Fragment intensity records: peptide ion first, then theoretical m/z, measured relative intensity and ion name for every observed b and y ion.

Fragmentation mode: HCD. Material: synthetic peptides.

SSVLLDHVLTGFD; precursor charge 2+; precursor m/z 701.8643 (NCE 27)
m=134.0448 i=19 [y1]
m=175.0713 i=13 [b2]
m=274.1397 i=30 [b3]
m=281.1132 i=100 [y2]
m=338.1347 i=30 [y3]
m=387.2238 i=22 [b4]
m=426.2347 i=4 [b8++]
m=439.1823 i=47 [y4]
m=500.3079 i=5 [b5]
m=533.3006 i=7 [b10++]
m=552.2664 i=8 [y5]
m=561.8113 i=15 [b11++]
m=635.3455 i=5 [b12++]
m=752.3937 i=25 [b7]
m=788.3937 i=4 [y7]
m=851.4622 i=68 [b8]
m=903.4207 i=19 [y8]
m=964.5462 i=92 [b9]
m=1016.5048 i=28 [y9]
m=1065.5939 i=40 [b10]
m=1122.6154 i=82 [b11]
m=1129.5887 i=26 [y10]
m=1228.6572 i=5 [y11]
m=1269.6837 i=5 [b12]

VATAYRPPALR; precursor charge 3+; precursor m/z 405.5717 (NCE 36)
m=171.1128 i=22 [b2]
m=175.1190 i=61 [y1]
m=228.6501 i=2 [y4++]
m=277.1765 i=17 [y5++]
m=288.2030 i=3 [y2]
m=355.2270 i=4 [y6++]
m=359.2401 i=4 [y3]
m=436.7587 i=14 [y7++]
m=456.2929 i=16 [y4]
m=464.2560 i=3 [b9++]
m=472.2773 i=19 [y8++]
m=522.8011 i=45 [y9++]
m=553.3456 i=100 [y5]
m=558.3196 i=41 [y10++]
m=856.4676 i=11 [b8]

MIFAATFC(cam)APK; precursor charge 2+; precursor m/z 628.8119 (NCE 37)
m=147.1128 i=33 [y1]
m=244.1656 i=94 [y2]
m=245.1318 i=100 [b2]
m=315.2027 i=40 [y3]
m=392.2002 i=22 [b3]
m=463.2374 i=5 [b4]
m=475.2333 i=40 [y4]
m=622.3018 i=33 [y5]
m=723.3494 i=37 [y6]
m=794.3865 i=63 [y7]
m=865.4236 i=50 [y8]
m=1012.4921 i=54 [y9]

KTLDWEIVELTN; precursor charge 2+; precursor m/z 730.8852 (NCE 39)
m=133.0608 i=30 [y1]
m=230.1499 i=8 [b2]
m=234.1084 i=38 [y2]
m=343.2340 i=11 [b3]
m=347.1925 i=4 [y3]
m=387.1951 i=6 [b6++]
m=443.7371 i=3 [b7++]
m=458.2609 i=39 [b4]
m=493.2713 i=3 [b8++]
m=644.3402 i=22 [b5]
m=773.3828 i=94 [b6]
m=886.4669 i=100 [b7]
m=985.5353 i=44 [b8]
m=1114.5779 i=35 [b9]
m=1227.6620 i=2 [b10]

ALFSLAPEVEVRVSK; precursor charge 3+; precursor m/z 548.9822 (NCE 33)
m=147.1128 i=2 [y1]
m=185.1284 i=23 [b2]
m=234.1448 i=3 [y2]
m=332.1969 i=3 [b3]
m=333.2133 i=2 [y3]
m=419.2289 i=7 [b4]
m=473.2718 i=3 [y8++]
m=489.3144 i=4 [y4]
m=521.7982 i=100 [y9++]
m=557.3168 i=31 [y10++]
m=588.3828 i=9 [y5]
m=613.8588 i=6 [y11++]
m=657.3748 i=11 [y12++]
m=717.4254 i=16 [y6]
m=730.9090 i=7 [y13++]
m=816.4938 i=22 [y7]
m=945.5364 i=14 [y8]
m=1042.5891 i=73 [y9]
m=1113.6262 i=9 [y10]
m=1226.7103 i=2 [y11]

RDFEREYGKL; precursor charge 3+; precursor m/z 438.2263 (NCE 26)
m=132.1019 i=19 [y1]
m=272.1353 i=5 [b2]
m=417.1987 i=8 [b6++]
m=498.7303 i=8 [b7++]
m=521.2719 i=3 [y8++]
m=527.2410 i=54 [b8++]
m=548.2463 i=3 [b4]
m=591.2885 i=100 [b9++]

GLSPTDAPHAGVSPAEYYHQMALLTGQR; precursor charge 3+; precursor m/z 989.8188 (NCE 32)
m=171.1128 i=28 [b2]
m=175.1190 i=19 [y1]
m=258.1448 i=13 [b3]
m=360.1990 i=15 [y3]
m=461.2467 i=24 [y4]
m=574.3307 i=22 [y5]
m=577.8086 i=41 [y10++]
m=642.3093 i=15 [b7]
m=659.3403 i=16 [y11++]
m=687.4148 i=23 [y6]
m=740.8719 i=14 [y12++]
m=744.3599 i=12 [b16++]
m=758.4519 i=47 [y7]
m=805.3932 i=7 [y13++]
m=876.4210 i=11 [b9]
m=889.4924 i=92 [y8]
m=932.9542 i=24 [y16++]
m=947.4581 i=18 [b10]
m=975.9527 i=9 [b19++]
m=982.4883 i=6 [y17++]
m=1004.4796 i=8 [b11]
m=1010.9991 i=33 [y18++]
m=1017.5510 i=100 [y9]
m=1039.9819 i=13 [b20++]
m=1046.5177 i=30 [y19++]
m=1103.5480 i=11 [b12]
m=1105.5022 i=5 [b21++]
m=1115.0471 i=18 [y20++]
m=1154.6099 i=67 [y10]
m=1163.5735 i=76 [y21++]
m=1190.5801 i=11 [b13]
m=1197.5627 i=7 [b23++]
m=1199.0920 i=18 [y22++]
m=1317.6732 i=22 [y11]
m=1355.6558 i=16 [y25++]
m=1480.7366 i=12 [y12]
m=1487.7125 i=6 [b16]
m=1650.7759 i=5 [b17]
m=1777.8690 i=15 [y15]
m=1813.8391 i=6 [b18]
m=1864.9010 i=8 [y16]

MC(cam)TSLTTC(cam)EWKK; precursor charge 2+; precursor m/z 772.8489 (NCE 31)
m=147.1128 i=20 [y1]
m=275.2078 i=24 [y2]
m=292.0784 i=100 [b2]
m=393.1261 i=21 [b3]
m=461.2871 i=31 [y3]
m=476.7315 i=2 [y7++]
m=480.1581 i=7 [b4]
m=533.2735 i=4 [y8++]
m=576.7896 i=6 [y9++]
m=590.3297 i=12 [y4]
m=593.2422 i=4 [b5]
m=627.3134 i=15 [y10++]
m=694.2899 i=3 [b6]
m=707.3287 i=37 [y11++]
m=750.3604 i=23 [y5]
m=851.4080 i=43 [y6]
m=952.4557 i=94 [y7]
m=1065.5398 i=40 [y8]
m=1084.4108 i=1 [b9]
m=1152.5718 i=65 [y9]
m=1253.6195 i=96 [y10]
m=1413.6501 i=9 [y11]

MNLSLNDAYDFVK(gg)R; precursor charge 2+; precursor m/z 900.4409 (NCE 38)
m=175.1190 i=27 [y1]
m=246.0907 i=100 [b2]
m=359.1747 i=18 [b3]
m=417.2568 i=14 [y2]
m=446.2068 i=7 [b4]
m=516.3253 i=10 [y3]
m=663.3937 i=68 [y4]
m=778.4206 i=28 [y5]
m=941.4839 i=34 [y6]
m=1012.5211 i=62 [y7]
m=1127.5480 i=30 [y8]
m=1241.5909 i=57 [y9]
m=1354.6750 i=25 [y10]
m=1441.7070 i=31 [y11]
m=1554.7911 i=7 [y12]